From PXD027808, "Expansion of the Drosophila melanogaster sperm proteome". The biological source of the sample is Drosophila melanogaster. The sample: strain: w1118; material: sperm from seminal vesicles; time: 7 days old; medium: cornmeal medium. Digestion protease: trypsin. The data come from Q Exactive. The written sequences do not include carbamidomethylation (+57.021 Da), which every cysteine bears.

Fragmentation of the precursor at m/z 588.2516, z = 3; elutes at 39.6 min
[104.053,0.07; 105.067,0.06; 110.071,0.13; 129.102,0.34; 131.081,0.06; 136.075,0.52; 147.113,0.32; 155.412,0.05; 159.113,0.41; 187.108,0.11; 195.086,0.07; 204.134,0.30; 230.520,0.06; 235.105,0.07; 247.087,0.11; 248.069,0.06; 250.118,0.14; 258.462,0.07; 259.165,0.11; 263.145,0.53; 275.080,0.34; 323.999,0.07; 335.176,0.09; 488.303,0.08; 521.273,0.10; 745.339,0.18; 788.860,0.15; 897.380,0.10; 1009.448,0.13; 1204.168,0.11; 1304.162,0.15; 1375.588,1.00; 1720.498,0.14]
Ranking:
  NCIGDGHSQSADSVMGK [highly likely]
Modifications: only the fixed ones
Molecular formula: C68H111N23O28S2
Theoretical neutral mass: 1761.7410 Da
Precursor error: -4.6 ppm
Explained intensity: 48%
Bond coverage: 6 of 16
Protein: AT25667p (CG5122, Q8MSL6)
Position in protein: 156-172
Taxon: Drosophila melanogaster
Neutral mass: 1761.733 Da
Marked peaks:
immonium M: 104.05
immonium H: 110.07
y1-H2O: 129.10
y1: 147.11
y2-NH3: 187.11
int GH: 195.09
y2: 204.13
a2: 247.09
b2: 275.08
y3: 335.18
y5: 521.27
y14: 1375.59